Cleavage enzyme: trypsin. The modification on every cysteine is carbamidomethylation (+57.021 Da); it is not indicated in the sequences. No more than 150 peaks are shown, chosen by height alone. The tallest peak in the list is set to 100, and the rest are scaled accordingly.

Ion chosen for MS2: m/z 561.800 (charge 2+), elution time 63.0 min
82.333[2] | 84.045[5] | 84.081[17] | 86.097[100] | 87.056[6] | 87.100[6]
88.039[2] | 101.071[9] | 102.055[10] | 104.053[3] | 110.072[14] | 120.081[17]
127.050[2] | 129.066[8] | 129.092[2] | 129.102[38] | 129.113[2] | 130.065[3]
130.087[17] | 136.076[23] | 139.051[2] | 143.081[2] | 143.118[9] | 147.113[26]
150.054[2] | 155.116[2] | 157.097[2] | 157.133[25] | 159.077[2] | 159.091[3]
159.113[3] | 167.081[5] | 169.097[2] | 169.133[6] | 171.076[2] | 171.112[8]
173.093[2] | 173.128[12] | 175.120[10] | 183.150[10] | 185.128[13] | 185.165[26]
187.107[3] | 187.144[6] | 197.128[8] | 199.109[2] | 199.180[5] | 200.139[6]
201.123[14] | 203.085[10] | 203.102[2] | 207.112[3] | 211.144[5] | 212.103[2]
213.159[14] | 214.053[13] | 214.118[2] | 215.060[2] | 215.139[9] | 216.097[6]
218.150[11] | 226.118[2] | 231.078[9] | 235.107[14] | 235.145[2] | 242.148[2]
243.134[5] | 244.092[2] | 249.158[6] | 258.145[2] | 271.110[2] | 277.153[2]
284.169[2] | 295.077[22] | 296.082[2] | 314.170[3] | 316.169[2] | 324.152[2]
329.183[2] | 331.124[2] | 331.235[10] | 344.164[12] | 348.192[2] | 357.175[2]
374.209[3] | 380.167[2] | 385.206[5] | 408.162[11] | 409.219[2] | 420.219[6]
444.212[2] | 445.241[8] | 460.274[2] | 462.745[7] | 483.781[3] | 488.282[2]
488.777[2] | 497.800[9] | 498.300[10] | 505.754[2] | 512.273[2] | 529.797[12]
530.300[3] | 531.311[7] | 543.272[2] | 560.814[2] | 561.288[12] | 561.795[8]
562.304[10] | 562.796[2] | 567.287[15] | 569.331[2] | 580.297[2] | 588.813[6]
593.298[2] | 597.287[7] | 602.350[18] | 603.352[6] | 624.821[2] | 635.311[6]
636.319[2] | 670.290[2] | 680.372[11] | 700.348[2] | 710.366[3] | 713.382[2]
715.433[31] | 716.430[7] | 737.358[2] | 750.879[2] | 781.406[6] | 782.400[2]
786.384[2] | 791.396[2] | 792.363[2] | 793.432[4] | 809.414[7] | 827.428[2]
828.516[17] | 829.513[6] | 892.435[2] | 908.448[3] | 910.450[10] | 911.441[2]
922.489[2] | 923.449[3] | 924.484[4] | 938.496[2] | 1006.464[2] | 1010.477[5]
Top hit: M(ox)M(ox)LLAAELAK, 50%; or M(ox)M(ox)ILAAELAK, 50%
Fragment matches, assuming the first: 147.113 y1, 218.150 y2, 331.235 y3, 460.274 y4, 531.311 y5, 602.350 y6, 715.433 y7, 828.516 y8, 488.282 y9++, 295.077 b2, 408.162 b3, 792.363 b7, 129.102 y1-H2O, 130.087 y1-NH3, 200.139 y2-H2O, 201.123 y2-NH3, 231.078 b2-CH4SO, 344.164 b3-CH4SO, 380.167 a3, 529.797 p-CH4SO++, 561.795 p++, 314.170 int(AEL), 374.209 int(M(ox)LL), 385.206 int(LAAE), 84.045 Imm-E-H2O, 84.081 Imm-K-NH3, 86.097 Imm-L/I, 102.055 Imm-E, 104.053 Imm-M, 87.100 Imm-L/I isotope, 296.082 b2 isotope, 530.300 p-CH4SO++ isotope, 603.352 y6 isotope, 716.430 y7 isotope, 829.513 y8 isotope